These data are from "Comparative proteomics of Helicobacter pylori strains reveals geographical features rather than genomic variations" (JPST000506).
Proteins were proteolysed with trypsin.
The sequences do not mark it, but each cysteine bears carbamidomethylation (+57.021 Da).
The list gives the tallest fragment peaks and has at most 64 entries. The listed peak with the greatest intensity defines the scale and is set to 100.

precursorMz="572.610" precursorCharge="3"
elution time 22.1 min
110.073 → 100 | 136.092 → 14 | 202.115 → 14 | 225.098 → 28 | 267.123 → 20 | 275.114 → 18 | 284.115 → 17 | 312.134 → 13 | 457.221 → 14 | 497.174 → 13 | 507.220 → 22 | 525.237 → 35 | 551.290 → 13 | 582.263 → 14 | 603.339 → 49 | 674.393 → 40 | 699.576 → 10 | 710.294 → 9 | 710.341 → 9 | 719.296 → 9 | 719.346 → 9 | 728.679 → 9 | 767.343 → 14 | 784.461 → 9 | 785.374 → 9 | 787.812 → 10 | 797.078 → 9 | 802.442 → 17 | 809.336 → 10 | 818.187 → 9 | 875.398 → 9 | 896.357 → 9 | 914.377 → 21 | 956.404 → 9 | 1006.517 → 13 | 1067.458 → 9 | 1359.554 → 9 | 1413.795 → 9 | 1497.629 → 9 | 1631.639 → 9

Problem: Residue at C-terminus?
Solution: K, lysine.

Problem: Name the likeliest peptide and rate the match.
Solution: SHSAAAQGGM[Oxidation]QASLANAK
Estimated probability: 98%

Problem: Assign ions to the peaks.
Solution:
- H immonium, 110.073
- y6, 603.339
- y7, 674.393
- b6, 525.237
- b2, 225.098
- b10, 914.377
- y8, 802.442
- b9, 767.343
- y4(2+), 202.115
- b3, 312.134
- y10, 1006.517
- b10-18, 896.357

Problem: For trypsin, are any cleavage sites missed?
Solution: The peptide contains none.

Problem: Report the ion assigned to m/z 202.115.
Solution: It is y4(2+) at m/z 202.115: the last 4 residues (ANAK), charge 2+.